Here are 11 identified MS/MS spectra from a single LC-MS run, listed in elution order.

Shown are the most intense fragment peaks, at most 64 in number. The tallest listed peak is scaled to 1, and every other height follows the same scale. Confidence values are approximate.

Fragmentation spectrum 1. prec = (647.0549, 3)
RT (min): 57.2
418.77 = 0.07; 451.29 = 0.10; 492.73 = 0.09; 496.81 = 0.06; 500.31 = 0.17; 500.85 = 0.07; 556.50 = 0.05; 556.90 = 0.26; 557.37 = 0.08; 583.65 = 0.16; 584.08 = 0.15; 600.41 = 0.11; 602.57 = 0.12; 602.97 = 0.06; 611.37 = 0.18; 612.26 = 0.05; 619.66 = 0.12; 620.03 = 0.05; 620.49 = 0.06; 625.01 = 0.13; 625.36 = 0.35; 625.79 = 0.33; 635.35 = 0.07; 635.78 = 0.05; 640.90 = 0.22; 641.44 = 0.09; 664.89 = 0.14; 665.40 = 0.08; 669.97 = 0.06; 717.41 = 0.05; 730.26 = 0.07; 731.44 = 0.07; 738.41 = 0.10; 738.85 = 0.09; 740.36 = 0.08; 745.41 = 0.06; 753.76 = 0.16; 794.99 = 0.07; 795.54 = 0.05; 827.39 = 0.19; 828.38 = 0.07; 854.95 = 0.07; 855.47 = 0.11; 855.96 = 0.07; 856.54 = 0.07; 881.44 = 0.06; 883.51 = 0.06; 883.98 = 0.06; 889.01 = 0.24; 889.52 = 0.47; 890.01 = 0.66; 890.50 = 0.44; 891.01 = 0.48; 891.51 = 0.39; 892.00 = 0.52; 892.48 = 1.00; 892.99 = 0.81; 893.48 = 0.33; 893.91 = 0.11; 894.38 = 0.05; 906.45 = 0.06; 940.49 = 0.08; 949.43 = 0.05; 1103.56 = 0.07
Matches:
* (tmtpro)-K(tmtpro)VYLSEC(cam)K(tmtpro), probability 90%
Molecular formula: C69[13C]21H150N14[15N]6O23S; Theoretical neutral mass: 1938.1430 Da; Share of listed intensity explained: 15%; Bond coverage: 6 of 7; Taxon: Macaca mulatta; Residues the ladder does not order: K1-V2
Peak labels: 451.29 -> y1; 500.31 -> b3 2+; 556.90 -> b4 2+; 600.41 -> b5 2+; 611.37 -> y2; 612.26 -> y2 iso1; 641.44 -> parent-H2O 3+; 664.89 -> b6 2+; 740.36 -> y3; 827.39 -> y4; 828.38 -> y4 iso1; 940.49 -> y5; 1103.56 -> y6

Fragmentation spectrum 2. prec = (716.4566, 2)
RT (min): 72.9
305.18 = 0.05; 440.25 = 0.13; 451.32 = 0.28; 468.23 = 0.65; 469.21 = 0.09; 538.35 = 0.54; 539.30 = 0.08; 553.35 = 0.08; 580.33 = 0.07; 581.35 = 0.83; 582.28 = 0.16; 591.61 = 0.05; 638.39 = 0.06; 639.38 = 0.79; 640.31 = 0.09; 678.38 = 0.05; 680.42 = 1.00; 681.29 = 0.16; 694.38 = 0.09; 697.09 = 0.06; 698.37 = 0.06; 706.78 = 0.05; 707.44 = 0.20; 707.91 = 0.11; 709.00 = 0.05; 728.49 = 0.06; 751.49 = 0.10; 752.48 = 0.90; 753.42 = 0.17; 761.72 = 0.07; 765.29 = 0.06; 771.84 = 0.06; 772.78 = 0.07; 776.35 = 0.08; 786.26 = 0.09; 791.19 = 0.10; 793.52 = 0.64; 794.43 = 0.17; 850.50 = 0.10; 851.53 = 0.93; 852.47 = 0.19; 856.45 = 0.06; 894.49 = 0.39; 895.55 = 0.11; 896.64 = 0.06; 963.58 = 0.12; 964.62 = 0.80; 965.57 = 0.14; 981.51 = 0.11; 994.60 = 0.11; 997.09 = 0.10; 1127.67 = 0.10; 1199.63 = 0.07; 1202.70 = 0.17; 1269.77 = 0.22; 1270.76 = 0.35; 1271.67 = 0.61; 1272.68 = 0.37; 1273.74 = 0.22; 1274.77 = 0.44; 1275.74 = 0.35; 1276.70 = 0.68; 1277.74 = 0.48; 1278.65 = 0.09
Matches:
* (tmtpro)-YIVLTSK(tmtpro), probability 99%
Molecular formula: C55[13C]14H116N10[15N]4O17; Theoretical neutral mass: 1430.8994 Da; Share of listed intensity explained: 62%; Bond coverage: 6 of 6; Residues the ladder does not order: none
Peak labels: 440.25 -> a1; 451.32 -> y1; 468.23 -> b1; 469.21 -> b1 iso1; 538.35 -> y2; 539.30 -> y2 iso1; 553.35 -> a2; 581.35 -> b2; 582.28 -> b2 iso1; 639.38 -> y3; 640.31 -> y3 iso1; 680.42 -> b3; 681.29 -> b3 iso1; 707.44 -> parent-H2O 2+; 752.48 -> y4; 753.42 -> y4 iso1; 793.52 -> b4; 794.43 -> b4 iso1; 851.53 -> y5; 852.47 -> y5 iso1; 894.49 -> b5; 895.55 -> b5 iso1; 963.58 -> b6-H2O; 964.62 -> y6; 965.57 -> y6 iso1; 981.51 -> b6

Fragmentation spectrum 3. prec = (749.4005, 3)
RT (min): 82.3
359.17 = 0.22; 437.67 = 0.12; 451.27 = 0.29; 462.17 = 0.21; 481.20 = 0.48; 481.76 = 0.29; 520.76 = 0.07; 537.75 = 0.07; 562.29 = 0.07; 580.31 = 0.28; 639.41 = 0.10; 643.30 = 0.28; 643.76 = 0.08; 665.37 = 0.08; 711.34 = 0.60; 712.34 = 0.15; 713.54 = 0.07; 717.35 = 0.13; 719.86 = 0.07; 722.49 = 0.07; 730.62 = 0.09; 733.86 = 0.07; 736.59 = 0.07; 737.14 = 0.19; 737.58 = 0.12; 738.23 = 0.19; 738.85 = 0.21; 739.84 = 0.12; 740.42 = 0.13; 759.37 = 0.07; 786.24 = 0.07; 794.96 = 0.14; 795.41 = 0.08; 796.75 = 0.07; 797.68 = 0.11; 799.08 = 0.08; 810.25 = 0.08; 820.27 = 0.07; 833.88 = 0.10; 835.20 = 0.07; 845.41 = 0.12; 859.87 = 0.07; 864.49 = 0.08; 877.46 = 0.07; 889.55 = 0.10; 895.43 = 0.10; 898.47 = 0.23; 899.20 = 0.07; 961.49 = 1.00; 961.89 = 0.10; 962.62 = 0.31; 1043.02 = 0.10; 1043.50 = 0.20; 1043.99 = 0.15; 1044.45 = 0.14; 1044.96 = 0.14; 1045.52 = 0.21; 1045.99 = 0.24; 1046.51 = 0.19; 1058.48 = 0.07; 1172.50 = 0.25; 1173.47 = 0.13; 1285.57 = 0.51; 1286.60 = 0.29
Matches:
* (tmtpro)-GYWPSYNIPFHEK(tmtpro), probability 99%
Molecular formula: C96[13C]14H154N20[15N]4O26; Theoretical neutral mass: 2245.1817 Da; Share of listed intensity explained: 53%; Bond coverage: 10 of 12; Residues the ladder does not order: G1-W3
Peak labels: 359.17 -> y3 2+ or y6 3+; 451.27 -> y1; 481.20 -> y5 2+; 520.76 -> b6-H2O 2+; 537.75 -> y6 2+; 562.29 -> y2-H2O; 580.31 -> y2; 643.30 -> b8 2+; 711.34 -> b3; 712.34 -> b3 iso1; 717.35 -> y3; 719.86 -> y9 2+; 759.37 -> y10-H2O 2+; 833.88 -> b11 2+; 864.49 -> y4; 877.46 -> b5-H2O; 889.55 -> b12-H2O 2+; 895.43 -> b5; 898.47 -> b12 2+; 961.49 -> y5; 1058.48 -> b6; 1172.50 -> b7; 1173.47 -> b7 iso1; 1285.57 -> b8; 1286.60 -> b8 iso1

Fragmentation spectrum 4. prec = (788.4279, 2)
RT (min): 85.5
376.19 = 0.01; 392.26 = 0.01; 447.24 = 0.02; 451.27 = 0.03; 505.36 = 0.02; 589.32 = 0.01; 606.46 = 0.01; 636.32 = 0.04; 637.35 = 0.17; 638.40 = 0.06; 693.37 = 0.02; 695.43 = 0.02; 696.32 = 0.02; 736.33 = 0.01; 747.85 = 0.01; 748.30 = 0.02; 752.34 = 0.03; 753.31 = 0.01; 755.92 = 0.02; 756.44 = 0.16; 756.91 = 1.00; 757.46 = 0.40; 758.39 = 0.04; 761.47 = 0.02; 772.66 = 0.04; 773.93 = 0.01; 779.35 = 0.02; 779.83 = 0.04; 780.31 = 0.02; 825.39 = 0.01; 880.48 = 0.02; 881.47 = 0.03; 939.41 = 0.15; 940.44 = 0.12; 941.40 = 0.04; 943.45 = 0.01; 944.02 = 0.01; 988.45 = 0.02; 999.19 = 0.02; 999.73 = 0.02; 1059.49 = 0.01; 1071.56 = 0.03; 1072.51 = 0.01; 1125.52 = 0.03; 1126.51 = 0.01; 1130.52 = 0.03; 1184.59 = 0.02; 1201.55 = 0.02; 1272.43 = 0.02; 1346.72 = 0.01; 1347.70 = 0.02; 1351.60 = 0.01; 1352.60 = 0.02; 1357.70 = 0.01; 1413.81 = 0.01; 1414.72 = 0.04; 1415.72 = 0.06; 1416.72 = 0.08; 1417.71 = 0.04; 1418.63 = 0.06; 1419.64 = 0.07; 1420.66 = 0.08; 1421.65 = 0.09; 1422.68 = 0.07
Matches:
* (tmtpro)-SLMGMDWK(tmtpro), probability 90%
Molecular formula: C58[13C]14H116N12[15N]4O18S2; Theoretical neutral mass: 1574.8446 Da; Share of listed intensity explained: 21%; Bond coverage: 6 of 7; Residues the ladder does not order: S1-L2
Peak labels: 451.27 -> y1; 636.32 -> b3; 637.35 -> y2; 638.40 -> y2 iso1; 693.37 -> b4; 752.34 -> y3; 753.31 -> y3 iso1; 939.41 -> b6; 940.44 -> y5; 941.40 -> y5 iso1; 1071.56 -> y6; 1072.51 -> y6 iso1; 1125.52 -> b7; 1126.51 -> b7 iso1

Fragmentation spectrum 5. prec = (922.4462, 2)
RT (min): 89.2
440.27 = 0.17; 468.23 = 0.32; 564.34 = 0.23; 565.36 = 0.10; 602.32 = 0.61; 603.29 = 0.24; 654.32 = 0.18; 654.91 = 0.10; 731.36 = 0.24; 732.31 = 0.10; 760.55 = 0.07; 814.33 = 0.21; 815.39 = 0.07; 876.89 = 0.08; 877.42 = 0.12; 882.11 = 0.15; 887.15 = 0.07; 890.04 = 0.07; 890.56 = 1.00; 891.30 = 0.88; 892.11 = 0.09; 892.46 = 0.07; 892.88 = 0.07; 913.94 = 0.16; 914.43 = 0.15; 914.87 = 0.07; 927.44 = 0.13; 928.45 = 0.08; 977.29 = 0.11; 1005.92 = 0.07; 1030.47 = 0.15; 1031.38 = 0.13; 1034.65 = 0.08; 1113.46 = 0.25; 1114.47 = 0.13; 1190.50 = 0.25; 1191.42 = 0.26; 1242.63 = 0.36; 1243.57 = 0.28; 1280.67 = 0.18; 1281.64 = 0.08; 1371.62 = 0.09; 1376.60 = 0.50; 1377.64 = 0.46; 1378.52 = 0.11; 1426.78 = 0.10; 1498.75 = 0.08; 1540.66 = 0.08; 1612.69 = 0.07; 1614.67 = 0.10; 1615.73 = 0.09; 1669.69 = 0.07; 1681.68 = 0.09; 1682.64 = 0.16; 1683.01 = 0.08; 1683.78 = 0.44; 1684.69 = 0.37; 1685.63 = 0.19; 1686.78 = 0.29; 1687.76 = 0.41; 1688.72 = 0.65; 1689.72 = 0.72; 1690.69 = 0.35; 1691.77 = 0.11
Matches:
* (tmtpro)-YWC(cam)LWEGAQNGR, probability 99%
Molecular formula: C77[13C]7H119N21[15N]2O22S; Theoretical neutral mass: 1842.8796 Da; Share of listed intensity explained: 37%; Bond coverage: 9 of 11; Taxon: Macaca mulatta; Residues the ladder does not order: G7-Q9
Peak labels: 440.27 -> a1; 468.23 -> b1; 602.32 -> y6; 603.29 -> y6 iso1; 654.32 -> b2; 731.36 -> y7; 732.31 -> y7 iso1; 814.33 -> b3; 815.39 -> b3 iso1; 914.43 -> parent-NH3 2+; 927.44 -> b4; 928.45 -> b4 iso1; 1030.47 -> y9; 1113.46 -> b5; 1114.47 -> b5 iso1; 1190.50 -> y10; 1242.63 -> b6; 1243.57 -> b6 iso1; 1376.60 -> y11; 1377.64 -> y11 iso1; 1498.75 -> b9; 1612.69 -> b10; 1669.69 -> b11

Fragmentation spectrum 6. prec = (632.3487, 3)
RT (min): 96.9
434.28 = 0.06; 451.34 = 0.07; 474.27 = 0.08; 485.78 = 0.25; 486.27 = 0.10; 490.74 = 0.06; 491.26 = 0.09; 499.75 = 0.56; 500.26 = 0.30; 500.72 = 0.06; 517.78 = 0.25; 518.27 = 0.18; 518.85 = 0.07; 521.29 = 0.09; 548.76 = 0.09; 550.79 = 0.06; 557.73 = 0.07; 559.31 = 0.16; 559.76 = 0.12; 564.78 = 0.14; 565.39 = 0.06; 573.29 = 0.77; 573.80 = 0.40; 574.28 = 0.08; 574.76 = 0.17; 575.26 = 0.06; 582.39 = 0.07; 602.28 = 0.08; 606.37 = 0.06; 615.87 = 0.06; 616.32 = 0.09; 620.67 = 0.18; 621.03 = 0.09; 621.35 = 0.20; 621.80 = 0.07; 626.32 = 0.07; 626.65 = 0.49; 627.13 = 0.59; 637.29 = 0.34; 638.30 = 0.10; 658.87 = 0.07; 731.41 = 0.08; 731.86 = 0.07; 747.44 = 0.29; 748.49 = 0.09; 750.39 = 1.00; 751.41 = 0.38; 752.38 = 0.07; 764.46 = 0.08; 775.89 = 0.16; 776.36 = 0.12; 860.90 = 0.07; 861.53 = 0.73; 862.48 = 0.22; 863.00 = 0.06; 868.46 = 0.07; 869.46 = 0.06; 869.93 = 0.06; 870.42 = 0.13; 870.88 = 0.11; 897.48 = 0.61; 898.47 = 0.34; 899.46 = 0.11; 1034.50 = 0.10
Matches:
* (tmtpro)-ESLLNHFLYEVAR, probability 99%
Molecular formula: C81[13C]7H136N20[15N]2O24; Theoretical neutral mass: 1894.0273 Da; Share of listed intensity explained: 59%; Bond coverage: 10 of 12; Residues the ladder does not order: V11-A12
Peak labels: 434.28 -> b1; 474.27 -> y4; 499.75 -> b6 2+; 517.78 -> y8 2+; 521.29 -> b2; 573.29 -> b7 2+; 606.37 -> a3; 616.32 -> b3-H2O; 621.03 -> b8-H2O 2+; 626.65 -> parent-H2O 3+; 637.29 -> y5; 638.30 -> y5 iso1; 731.41 -> y12 2+; 747.44 -> b4; 748.49 -> b4 iso1; 750.39 -> y6; 751.41 -> y6 iso1; 775.89 -> b10 2+; 860.90 -> b12 2+; 861.53 -> b5; 862.48 -> b5 iso1; 897.48 -> y7; 898.47 -> y7 iso1; 1034.50 -> y8

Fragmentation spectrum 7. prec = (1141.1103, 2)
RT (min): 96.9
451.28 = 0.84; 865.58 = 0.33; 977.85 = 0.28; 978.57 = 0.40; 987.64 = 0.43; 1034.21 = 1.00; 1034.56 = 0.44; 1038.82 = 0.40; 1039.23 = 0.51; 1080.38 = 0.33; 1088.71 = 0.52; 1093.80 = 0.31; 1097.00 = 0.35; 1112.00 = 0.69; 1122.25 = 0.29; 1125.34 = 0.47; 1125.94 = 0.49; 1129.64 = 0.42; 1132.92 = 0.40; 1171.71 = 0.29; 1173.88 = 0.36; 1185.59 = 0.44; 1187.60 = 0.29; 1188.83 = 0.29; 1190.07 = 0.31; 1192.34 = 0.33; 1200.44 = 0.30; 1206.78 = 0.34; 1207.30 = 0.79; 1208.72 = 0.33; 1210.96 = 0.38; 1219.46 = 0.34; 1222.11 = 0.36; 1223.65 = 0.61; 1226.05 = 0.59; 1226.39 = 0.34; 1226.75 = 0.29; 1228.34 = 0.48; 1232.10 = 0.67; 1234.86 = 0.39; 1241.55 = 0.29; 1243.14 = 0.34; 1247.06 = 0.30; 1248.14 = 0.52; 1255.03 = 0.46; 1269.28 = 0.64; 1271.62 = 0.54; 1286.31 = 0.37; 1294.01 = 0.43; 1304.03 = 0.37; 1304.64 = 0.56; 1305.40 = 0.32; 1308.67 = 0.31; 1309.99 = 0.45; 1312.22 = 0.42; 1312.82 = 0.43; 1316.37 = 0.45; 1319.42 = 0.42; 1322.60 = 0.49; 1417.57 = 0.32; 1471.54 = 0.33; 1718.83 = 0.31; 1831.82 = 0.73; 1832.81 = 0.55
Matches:
* (tmtpro)-FANC(cam)NYNDISTLLK(tmtpro), probability 90%
Molecular formula: C89[13C]14H163N21[15N]4O30S; Theoretical neutral mass: 2280.2069 Da; Share of listed intensity explained: 9%; Bond coverage: 4 of 13; Residues the ladder does not order: F1-N7, S10-L13
Peak labels: 451.28 -> y1; 865.58 -> y5; 978.57 -> y6; 1093.80 -> y7; 1171.71 -> b7-NH3; 1188.83 -> b7

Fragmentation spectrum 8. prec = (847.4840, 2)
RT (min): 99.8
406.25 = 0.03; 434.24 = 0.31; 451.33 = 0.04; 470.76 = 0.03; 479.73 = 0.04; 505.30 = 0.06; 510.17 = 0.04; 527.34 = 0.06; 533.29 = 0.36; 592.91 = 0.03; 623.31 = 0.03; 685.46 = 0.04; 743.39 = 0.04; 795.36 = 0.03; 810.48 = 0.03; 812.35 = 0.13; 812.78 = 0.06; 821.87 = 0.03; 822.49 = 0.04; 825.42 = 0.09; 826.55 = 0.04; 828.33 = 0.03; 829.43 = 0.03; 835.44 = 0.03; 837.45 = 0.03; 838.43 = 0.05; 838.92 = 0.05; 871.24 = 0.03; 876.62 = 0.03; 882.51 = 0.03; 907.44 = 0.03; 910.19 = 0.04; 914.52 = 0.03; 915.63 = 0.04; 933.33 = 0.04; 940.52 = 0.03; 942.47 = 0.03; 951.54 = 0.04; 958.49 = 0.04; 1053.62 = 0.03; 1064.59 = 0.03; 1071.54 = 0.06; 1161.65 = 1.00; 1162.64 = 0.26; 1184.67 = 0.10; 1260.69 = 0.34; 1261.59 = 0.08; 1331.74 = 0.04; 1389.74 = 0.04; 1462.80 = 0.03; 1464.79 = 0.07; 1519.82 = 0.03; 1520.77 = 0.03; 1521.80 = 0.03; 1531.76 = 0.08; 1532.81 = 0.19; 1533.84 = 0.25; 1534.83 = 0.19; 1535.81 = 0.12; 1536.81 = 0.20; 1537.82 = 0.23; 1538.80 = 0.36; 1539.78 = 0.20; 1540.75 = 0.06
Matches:
* (tmtpro)-EVPLNTIIFMGR, probability 99%
Molecular formula: C71[13C]7H129N17[15N]2O20S; Theoretical neutral mass: 1692.9558 Da; Share of listed intensity explained: 50%; Bond coverage: 11 of 11; Residues the ladder does not order: none
Peak labels: 406.25 -> a1; 434.24 -> b1; 505.30 -> a2; 510.17 -> y4; 533.29 -> b2; 623.31 -> y5; 743.39 -> b4; 837.45 -> y7; 838.43 -> parent-H2O 2+; 940.52 -> b6-H2O; 951.54 -> y8; 958.49 -> b6; 1053.62 -> b7-H2O; 1064.59 -> y9; 1071.54 -> b7; 1161.65 -> y10; 1162.64 -> y10 iso1; 1184.67 -> b8; 1260.69 -> y11; 1261.59 -> y11 iso1; 1331.74 -> b9; 1462.80 -> b10; 1519.82 -> b11; 1520.77 -> b11 iso1

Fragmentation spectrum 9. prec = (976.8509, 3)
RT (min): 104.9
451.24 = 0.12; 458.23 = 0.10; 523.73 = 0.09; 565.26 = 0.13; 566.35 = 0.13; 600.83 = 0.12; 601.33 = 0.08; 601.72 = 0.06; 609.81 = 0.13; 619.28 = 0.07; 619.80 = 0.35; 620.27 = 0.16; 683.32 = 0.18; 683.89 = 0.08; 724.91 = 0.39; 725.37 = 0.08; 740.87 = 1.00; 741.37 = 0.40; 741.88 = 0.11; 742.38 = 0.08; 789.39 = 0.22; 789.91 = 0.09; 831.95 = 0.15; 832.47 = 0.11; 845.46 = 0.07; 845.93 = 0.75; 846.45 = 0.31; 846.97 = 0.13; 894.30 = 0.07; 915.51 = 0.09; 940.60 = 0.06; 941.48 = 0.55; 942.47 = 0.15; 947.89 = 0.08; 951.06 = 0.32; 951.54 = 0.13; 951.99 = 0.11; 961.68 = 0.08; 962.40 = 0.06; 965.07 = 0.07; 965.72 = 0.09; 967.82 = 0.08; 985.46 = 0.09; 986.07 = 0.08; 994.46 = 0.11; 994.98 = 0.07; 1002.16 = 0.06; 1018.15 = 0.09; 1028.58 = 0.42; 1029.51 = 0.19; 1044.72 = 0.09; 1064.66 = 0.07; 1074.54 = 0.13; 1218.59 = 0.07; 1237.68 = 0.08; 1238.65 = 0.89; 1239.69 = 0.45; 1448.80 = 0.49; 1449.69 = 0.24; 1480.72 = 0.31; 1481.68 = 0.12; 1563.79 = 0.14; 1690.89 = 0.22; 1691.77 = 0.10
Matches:
* (tmtpro)-VQFHVMTAFDPLPISPYDDK(tmtpro), probability 99%
Molecular formula: C124[13C]14H208N26[15N]4O37S; Theoretical neutral mass: 2927.5388 Da; Share of listed intensity explained: 64%; Bond coverage: 12 of 19; Residues the ladder does not order: V1-V5, T7-A8, P16-D18
Peak labels: 451.24 -> y1; 458.23 -> b5 2+; 523.73 -> b6 2+; 566.35 -> y2; 609.81 -> b8 2+; 619.80 -> y8 2+; 683.32 -> b9 2+; 724.91 -> y10 2+; 740.87 -> b10 2+; 789.39 -> b11 2+; 845.93 -> b12 2+; 894.30 -> b13 2+; 915.51 -> b5; 941.48 -> y5; 942.47 -> y5 iso1; 951.06 -> b14 2+; 985.46 -> b15-H2O 2+; 994.46 -> b15 2+; 1028.58 -> y6; 1218.59 -> b8; 1238.65 -> y8; 1448.80 -> y10; 1449.69 -> y10 iso1; 1480.72 -> b10; 1481.68 -> b10 iso1; 1563.79 -> y11; 1690.89 -> b12; 1691.77 -> b12 iso1

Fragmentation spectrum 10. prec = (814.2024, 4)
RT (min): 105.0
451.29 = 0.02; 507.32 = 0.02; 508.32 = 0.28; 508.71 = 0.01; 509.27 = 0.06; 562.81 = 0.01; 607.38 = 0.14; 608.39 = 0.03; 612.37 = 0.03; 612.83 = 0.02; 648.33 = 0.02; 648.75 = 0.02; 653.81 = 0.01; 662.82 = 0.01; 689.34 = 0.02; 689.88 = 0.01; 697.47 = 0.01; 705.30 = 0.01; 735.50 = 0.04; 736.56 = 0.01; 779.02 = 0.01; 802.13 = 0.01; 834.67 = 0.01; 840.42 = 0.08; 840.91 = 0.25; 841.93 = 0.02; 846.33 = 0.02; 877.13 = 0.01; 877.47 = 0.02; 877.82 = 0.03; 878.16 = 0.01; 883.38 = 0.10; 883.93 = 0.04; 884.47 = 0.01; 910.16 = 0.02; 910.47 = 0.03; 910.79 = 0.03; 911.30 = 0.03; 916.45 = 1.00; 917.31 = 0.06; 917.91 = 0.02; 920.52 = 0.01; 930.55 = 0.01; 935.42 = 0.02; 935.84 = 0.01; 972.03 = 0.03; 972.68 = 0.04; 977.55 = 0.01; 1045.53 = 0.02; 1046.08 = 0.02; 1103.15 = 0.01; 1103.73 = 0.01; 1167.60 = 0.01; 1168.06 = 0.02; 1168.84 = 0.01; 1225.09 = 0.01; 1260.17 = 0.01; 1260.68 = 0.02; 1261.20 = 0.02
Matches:
* (tmtpro)-ITFPVDFVTADK(tmtpro)FDENAQVGK(tmtpro), probability 99%
Molecular formula: C131[13C]21H236N28[15N]6O43; Theoretical neutral mass: 3252.7852 Da; Share of listed intensity explained: 54%; Bond coverage: 5 of 20; Residues the ladder does not order: I1-K12, D14-Q18
Peak labels: 451.29 -> y1; 508.32 -> y2; 607.38 -> y3; 608.39 -> y3 iso1; 648.33 -> b3-H2O; 689.34 -> b10-H2O 2+; 916.45 -> b19 3+; 972.03 -> b12 2+; 1045.53 -> b13 2+

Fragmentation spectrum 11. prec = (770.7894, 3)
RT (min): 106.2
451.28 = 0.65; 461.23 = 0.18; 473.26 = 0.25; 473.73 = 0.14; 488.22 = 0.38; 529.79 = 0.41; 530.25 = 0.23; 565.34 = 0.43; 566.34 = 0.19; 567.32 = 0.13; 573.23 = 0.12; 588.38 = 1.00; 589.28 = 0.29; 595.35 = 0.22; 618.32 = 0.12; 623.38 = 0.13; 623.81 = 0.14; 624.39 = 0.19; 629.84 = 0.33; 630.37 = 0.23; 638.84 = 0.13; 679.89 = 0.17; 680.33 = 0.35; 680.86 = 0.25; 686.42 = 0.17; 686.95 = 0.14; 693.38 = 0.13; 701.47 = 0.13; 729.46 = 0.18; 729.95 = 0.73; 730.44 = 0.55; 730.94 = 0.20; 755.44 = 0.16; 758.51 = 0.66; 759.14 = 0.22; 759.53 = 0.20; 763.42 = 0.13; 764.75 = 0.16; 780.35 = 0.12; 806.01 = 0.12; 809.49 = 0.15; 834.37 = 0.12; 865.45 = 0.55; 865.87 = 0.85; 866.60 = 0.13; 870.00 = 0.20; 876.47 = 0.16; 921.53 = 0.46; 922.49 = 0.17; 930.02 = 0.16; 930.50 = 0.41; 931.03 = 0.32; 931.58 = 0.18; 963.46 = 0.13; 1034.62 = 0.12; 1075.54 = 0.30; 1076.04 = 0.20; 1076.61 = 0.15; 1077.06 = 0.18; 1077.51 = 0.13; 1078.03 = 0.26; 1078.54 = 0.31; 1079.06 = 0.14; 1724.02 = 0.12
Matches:
* (tmtpro)-ELSELSLLSLYGIHK(tmtpro), probability 99%
Molecular formula: C94[13C]14H178N20[15N]4O30; Theoretical neutral mass: 2309.3492 Da; Share of listed intensity explained: 36%; Bond coverage: 11 of 14; Residues the ladder does not order: E1-E4
Peak labels: 451.28 -> y1; 461.23 -> y5 2+; 529.79 -> b7-H2O 2+; 588.38 -> y2; 589.28 -> y2 iso1; 595.35 -> b8 2+; 618.32 -> y8 2+; 629.84 -> b9-H2O 2+; 638.84 -> b9 2+; 686.42 -> b10-H2O 2+; 701.47 -> y3; 758.51 -> y4; 763.42 -> b4; 876.47 -> b5; 921.53 -> y5; 922.49 -> y5 iso1; 930.50 -> b14 2+; 963.46 -> b6; 1034.62 -> y6

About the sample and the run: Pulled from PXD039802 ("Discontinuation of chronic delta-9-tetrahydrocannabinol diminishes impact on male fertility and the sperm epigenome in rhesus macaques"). Organism(s): Macaca mulatta. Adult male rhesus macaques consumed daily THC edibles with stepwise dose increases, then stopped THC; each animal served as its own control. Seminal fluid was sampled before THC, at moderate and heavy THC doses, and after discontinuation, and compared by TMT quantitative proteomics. The sample: run type: fraction series; material: seminal fluid; mixed conditions: pre-THC, moderate THC, heavy THC and post-discontinuation samples plus pooled reference. For digestion, trypsin was used. These spectra were measured on Orbitrap Fusion. Low-resolution MS/MS; allow 0.5 m/z on fragment masses.